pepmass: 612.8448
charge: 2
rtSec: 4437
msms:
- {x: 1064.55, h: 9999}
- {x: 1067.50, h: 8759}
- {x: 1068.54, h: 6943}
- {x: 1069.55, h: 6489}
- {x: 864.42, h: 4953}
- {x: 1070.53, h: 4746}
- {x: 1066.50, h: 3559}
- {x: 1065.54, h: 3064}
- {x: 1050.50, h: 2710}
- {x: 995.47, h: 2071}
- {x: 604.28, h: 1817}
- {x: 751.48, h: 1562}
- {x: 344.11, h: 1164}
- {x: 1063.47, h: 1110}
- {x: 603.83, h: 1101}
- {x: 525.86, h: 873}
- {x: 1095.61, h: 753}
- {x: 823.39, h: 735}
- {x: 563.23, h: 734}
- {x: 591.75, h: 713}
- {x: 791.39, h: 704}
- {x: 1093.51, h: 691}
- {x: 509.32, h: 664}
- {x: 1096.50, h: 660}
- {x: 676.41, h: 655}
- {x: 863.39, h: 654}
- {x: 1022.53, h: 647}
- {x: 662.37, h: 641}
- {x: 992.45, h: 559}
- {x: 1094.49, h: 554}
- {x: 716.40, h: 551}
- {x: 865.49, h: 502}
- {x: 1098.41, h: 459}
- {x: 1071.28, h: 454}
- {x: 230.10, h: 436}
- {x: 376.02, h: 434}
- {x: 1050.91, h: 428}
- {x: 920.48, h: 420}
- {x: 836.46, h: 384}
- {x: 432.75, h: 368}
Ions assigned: 344.11 [y2-17] | 509.32 [b2] | 603.83 [precursor-18^2] | 716.40 [y5] | 751.48 [b4] | 836.46 [a5] | 863.39 [y6] | 864.42 [b5] | 865.49 [b5 13C] | 1022.53 [a6] | 1050.50 [b6]
Proposed peptide: [+304.2071]-GFNQLWR
Confidence in the match: 0.99
Lower-ranked matches: none
Modifications: a TMTpro tag on the N-terminus
Molecular formula: C51[13C]7H86N14[15N]2O13
Precursor error: +1.2 ppm
Share of listed intensity explained: 20%
Precursor neutral mass: 1223.675 Da
Order not shown by the fragments: N3-Q4

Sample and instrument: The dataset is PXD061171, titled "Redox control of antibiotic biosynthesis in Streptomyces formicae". Sampled organism(s): Streptomyces formicae. Experimental condition: material: whole-cell biomass; medium: SFM agar; time: 5 days growth. Digestion protease: trypsin. Spectra from Orbitrap Eclipse, fragmentation method CID. MS2 resolution: low (0.5 m/z tolerance).